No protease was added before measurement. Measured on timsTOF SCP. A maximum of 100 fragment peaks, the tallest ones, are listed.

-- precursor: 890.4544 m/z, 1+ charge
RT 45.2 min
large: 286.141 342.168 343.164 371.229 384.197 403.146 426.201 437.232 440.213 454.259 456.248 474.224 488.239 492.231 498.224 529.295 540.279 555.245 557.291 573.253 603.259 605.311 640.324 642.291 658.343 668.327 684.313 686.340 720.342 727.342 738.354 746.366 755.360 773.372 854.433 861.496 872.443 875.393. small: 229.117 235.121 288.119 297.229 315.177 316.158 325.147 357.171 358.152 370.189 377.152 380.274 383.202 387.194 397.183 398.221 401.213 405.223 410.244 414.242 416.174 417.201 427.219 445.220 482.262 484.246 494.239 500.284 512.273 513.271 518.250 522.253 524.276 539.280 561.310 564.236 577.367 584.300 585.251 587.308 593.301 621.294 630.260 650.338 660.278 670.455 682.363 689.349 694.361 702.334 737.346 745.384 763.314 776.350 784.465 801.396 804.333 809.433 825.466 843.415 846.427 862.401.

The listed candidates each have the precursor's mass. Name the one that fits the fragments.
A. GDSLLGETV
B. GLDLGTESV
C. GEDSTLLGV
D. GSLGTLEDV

B. Matching the b and y ions to the spectrum gives 1 for A, 8 for B, 2 for C and 5 for D.

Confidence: 99%
Peak labels:
- prec-H2O+, 872.443
- b_7+, 686.340
- b_7-H2O+, 668.327
- b_6+, 557.291
- b_8-H2O+, 755.360
- y_6+, 605.311
- y_5+, 492.231
- b_3+, 286.141
- y_7+, 720.342
- a_6+, 529.295
- b_5+, 456.248
- b_8+, 773.372
- y_5-H2O+, 474.224
- a_7+, 658.343
- int DLGT, 387.194
- y_4-H2O+, 417.201
- y_6-H2O+, 587.308
- b_6-H2O+, 539.280
- a_8+, 745.384
- int LD, 229.117
- y_7-H2O+, 702.334
- int GTE, 288.119